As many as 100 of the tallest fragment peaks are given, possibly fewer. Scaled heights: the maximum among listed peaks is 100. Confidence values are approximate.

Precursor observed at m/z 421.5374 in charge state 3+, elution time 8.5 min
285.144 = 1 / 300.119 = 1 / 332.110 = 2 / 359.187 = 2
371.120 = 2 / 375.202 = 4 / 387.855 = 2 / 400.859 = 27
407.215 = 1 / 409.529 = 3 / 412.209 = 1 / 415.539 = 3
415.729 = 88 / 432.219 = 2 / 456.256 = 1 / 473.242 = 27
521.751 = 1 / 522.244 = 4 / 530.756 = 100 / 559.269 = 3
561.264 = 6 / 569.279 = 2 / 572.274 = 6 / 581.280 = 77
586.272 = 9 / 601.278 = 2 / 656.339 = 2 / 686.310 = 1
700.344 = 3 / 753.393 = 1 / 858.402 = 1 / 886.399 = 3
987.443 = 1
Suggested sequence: TTDDLRGEAER, near certain, 99%
Formula: C49H83N17O22
Intensity explained: 84%
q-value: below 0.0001
Taxon: Myxococcus xanthus
Stretches of unproven order: G7-E8, A9-R11
Annotated peaks: b3-H2O 300.119, internal TDD 332.110, y6²⁺ 359.187, y3 375.202, y10³⁺ 387.855, y7-NH3²⁺ 407.215, p-H2O³⁺ 415.539, y7²⁺ 415.729, internal LRGE 456.256, y8²⁺ 473.242, y9-H2O²⁺ 521.751, y9-NH3²⁺ 522.244, y9²⁺ 530.756, y5 561.264, y10-H2O²⁺ 572.274, y10²⁺ 581.280, y6-NH3 700.344

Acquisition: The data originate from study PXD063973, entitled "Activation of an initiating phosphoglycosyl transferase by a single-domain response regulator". Sampled organism(s): Myxococcus xanthus DK 1622. Recorded for this sample: strain: DK1622 background; material: cells. Enzymatic digestion was performed using trypsin. Spectra from Orbitrap Exploris 480, fragmentation method HCD.